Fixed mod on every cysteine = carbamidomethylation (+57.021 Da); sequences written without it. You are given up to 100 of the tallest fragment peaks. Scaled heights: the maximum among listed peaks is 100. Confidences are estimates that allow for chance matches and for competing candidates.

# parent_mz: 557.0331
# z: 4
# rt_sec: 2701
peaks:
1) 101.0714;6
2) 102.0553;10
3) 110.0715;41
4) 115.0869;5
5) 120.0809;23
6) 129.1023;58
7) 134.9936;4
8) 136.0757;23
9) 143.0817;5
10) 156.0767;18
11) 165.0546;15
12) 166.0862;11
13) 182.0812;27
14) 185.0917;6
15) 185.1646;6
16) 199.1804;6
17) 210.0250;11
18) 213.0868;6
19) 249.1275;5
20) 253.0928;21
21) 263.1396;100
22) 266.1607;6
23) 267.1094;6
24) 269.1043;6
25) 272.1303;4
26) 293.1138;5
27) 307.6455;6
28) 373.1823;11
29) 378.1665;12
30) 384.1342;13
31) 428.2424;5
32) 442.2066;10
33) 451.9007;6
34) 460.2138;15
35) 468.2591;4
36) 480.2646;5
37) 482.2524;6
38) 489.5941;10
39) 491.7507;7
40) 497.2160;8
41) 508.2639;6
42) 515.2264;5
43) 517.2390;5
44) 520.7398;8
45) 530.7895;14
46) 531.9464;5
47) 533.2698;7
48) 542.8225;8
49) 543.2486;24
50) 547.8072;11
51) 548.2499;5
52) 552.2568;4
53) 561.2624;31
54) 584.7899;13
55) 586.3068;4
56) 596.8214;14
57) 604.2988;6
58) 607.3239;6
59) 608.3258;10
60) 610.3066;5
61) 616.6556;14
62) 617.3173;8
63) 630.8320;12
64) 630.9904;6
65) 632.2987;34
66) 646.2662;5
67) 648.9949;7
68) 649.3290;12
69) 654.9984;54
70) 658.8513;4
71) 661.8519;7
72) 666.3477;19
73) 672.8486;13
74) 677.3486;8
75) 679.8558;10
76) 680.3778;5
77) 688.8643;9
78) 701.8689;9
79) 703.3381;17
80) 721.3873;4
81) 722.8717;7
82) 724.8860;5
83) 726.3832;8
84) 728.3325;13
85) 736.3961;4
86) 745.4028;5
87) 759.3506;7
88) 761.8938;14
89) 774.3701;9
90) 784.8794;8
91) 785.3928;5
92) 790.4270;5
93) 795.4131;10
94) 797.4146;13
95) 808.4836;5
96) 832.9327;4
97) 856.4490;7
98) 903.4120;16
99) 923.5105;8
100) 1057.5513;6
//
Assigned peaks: immonium E at 102.0553, immonium H at 110.0715, internal-AA-CO at 115.0869, immonium F at 120.0809, internal-AA at 143.0817, y1 at 166.0862, internal-DP-CO at 185.0917, internal-DP at 213.0868, internal-HD at 253.0928, y2 at 263.1396, internal-HK at 266.1607, internal-EH at 267.1094, internal-MH at 269.1043, b5-H2O 2+ at 272.1303, b6-H2O 2+ at 307.6455, b3 at 373.1823, y3 at 378.1665, internal-MHD at 384.1342, b4-H2O at 442.2066, b13 3+ at 451.9007, b4 at 460.2138, b14 3+ at 489.5941, y4-H2O at 497.2160, y13 3+ at 508.2639, y4 at 515.2264, b10 2+ at 520.7398, y14 3+ at 531.9464, a5 at 533.2698, b5-H2O at 543.2486, b5 at 561.2624, b11 2+ at 584.7899, b12-H2O 2+ at 604.2988, b17 3+ at 616.6556, b6 at 632.2987, y5 at 646.2662, b18 3+ at 654.9984, y11 2+ at 661.8519, b13 2+ at 677.3486, b7 at 703.3381, b14-H2O 2+ at 724.8860, y12 2+ at 726.3832, y6 at 759.3506, y13 2+ at 761.8938, b8 at 774.3701, b15 2+ at 790.4270, y14 2+ at 797.4146, y15 2+ at 832.9327, b9 at 903.4120, y9 at 1057.5513
Sequence: RSESTAAAEHKGKIIMHDPF
Match probability: 0.99
PTMs: none
Monoisotopic mass: 2224.1059 Da
Cleavages seen: 16 of 19
Protein's organism: Homo sapiens
Neutral mass: 2224.103 Da
Cleavage: one end was not made by the enzyme
Stretches of unproven order: R1-E3, G12-K13

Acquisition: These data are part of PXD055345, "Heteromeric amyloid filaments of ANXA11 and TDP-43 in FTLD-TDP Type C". Sampled organism(s): Homo sapiens. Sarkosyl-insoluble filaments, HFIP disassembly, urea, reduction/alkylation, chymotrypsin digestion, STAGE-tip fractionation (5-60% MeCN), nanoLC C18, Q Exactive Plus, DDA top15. Conditions of this sample: material: prefrontal cortex, sarkosyl-insoluble filament extract; clinical group: FTLD-TDP type C; extract: sarkosyl-insoluble, chymotrypsin digest; fraction: 3. Proteolysis: chymotrypsin. MS instrument: Q Exactive Plus | fragmentation: HCD.